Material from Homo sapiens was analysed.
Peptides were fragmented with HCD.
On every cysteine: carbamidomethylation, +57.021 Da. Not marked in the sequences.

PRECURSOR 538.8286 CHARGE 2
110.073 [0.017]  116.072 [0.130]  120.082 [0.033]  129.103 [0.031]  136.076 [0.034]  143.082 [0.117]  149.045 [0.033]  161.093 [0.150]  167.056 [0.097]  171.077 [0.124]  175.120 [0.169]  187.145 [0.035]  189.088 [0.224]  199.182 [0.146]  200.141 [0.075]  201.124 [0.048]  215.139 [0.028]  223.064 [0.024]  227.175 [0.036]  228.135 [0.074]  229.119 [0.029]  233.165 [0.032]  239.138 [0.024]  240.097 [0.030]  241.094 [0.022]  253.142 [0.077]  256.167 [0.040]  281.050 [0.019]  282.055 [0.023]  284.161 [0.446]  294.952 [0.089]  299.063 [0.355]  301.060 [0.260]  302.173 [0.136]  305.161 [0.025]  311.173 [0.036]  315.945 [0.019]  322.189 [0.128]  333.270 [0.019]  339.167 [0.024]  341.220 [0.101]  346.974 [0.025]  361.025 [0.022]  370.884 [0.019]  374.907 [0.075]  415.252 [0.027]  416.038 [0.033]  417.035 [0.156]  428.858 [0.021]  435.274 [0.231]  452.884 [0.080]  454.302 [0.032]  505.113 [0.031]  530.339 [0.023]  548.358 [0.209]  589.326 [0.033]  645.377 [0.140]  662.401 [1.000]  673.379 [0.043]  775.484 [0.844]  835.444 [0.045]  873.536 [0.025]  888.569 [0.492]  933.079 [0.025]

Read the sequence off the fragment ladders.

A neutral mass of 1075.643 Da follows from the precursor at m/z 538.8286 with charge 2+.

The y ions, taken from the C-terminus, build up from water plus a proton (19.018):
y1 175.120: +156.102 = R
y2 322.189: +147.069 = F
y3 435.274: +113.085 = L/I
y4 548.358: +113.084 = L/I
y5 662.401: +114.043 = N
y6 775.484: +113.083 = L/I
y7 888.569: +113.085 = L/I
Gap from the last y ion to MH+: 188.08 = maybe G + M, or S + T; order not shown

Reading from the N-terminal end, the b series starts at a proton (1.007):
b2 189.088: +188.081 = maybe G + M, or S + T; order not shown
b3 302.173: +113.085 = L/I
b4 415.252: +113.079 = L/I

Together the steps give [gap 188.081]LLNLLFR, with each open stretch written as its mass. L stands for leucine or isoleucine, which have the same mass.

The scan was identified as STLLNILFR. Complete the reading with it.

ST accounts for the 188.081 gap (calc. 188.080).
Total: 1075.639 Da calculated, 1075.643 Da from the precursor.

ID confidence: very high
Explained peaks: 175.120 [y1+], 322.189 [y2+], 435.274 [y3+], 548.358 [y4+], 662.401 [y5+], 775.484 [y6+], 888.569 [y7+], 189.088 [b2+], 302.173 [b3+], 415.252 [b4+], 305.161 [y2-NH3+], 645.377 [y5-NH3+], 171.077 [b2-H2O+], 284.161 [b3-H2O+], 161.093 [a2+], 187.145 [internal TL-CO], 199.182 [internal LL-CO], 200.141 [internal LN-CO], 215.139 [internal TL], 227.175 [internal LL], 228.135 [internal LN], 341.220 [internal LLN], 454.302 [internal LLNI], 120.082 [Imm-F]